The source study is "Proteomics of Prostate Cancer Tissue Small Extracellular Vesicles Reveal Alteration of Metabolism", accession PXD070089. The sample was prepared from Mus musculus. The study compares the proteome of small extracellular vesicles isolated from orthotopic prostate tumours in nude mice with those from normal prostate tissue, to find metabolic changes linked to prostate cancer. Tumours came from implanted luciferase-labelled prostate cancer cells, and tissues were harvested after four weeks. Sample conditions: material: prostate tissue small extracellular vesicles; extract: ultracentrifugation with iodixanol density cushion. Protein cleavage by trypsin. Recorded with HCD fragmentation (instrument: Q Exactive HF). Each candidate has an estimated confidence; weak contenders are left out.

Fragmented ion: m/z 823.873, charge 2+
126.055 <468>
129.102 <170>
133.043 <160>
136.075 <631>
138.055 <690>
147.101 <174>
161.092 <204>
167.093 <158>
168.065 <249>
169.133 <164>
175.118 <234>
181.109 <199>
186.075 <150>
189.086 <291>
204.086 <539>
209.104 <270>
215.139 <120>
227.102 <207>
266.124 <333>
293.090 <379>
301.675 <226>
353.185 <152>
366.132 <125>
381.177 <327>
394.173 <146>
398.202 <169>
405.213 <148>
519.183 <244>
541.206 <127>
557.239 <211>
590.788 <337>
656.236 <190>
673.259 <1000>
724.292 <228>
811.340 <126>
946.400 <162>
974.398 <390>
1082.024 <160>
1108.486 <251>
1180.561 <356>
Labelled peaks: y3+ +SC[Carbamidomethyl]K = 394.173, y4+ +Y = 557.239, y10+ = 1180.561, y10++ = 590.788, b2+ +TS = 189.086, y1-H2O+ = 129.102, b9-NH3+ = 974.398, a2+ = 161.092, imm. C(cam) = 133.043, imm. Y = 136.075
Best candidate: TSYDPGEQIVYSC[Carbamidomethyl]K
Match probability: 80%
Precursor neutral mass: 1645.731 Da